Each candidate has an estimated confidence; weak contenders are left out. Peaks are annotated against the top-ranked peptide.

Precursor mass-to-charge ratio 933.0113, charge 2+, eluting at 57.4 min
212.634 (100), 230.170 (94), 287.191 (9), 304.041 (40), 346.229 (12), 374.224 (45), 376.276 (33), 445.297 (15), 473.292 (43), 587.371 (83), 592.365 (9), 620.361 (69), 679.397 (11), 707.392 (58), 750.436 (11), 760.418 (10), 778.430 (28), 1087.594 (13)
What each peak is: 376.28 = y1 +K(+229.16), 587.37 = y3 +PN, 1087.59 = y9, 287.19 = b1 +(+229.16)-G, 374.22 = b2 +S, 473.29 = b3 +V, 620.36 = b4 +F, 707.39 = b5 +S, 778.43 = b6 +A, 760.42 = b6-H2O, 346.23 = a2, 445.30 = a3, 592.37 = a4, 679.40 = a5, 750.44 = a6, 230.17 = tag ion
Sequence: (+229.16)-GSVFSAPSASGTPNK(+229.16) (prob. 0.99)
Monoisotopic mass: 1864.0096 Da; Precursor mass error: -0.8 ppm; Explained intensity: 79%; From protein: Caldesmon 1 (Cald1, E9QA15); Observed mass: 1864.008 Da; Order not fixed by the main ion series: P7-T12, P13-N14

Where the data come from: This one is from Mus musculus. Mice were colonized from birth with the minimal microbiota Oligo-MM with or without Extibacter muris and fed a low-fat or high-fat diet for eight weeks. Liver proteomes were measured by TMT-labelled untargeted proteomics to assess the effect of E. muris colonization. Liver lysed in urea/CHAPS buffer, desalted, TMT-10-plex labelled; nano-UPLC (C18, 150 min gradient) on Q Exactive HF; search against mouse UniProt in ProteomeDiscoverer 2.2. Sample details: material: liver. The peptides come from proteins digested with trypsin. Run on Q Exactive HF.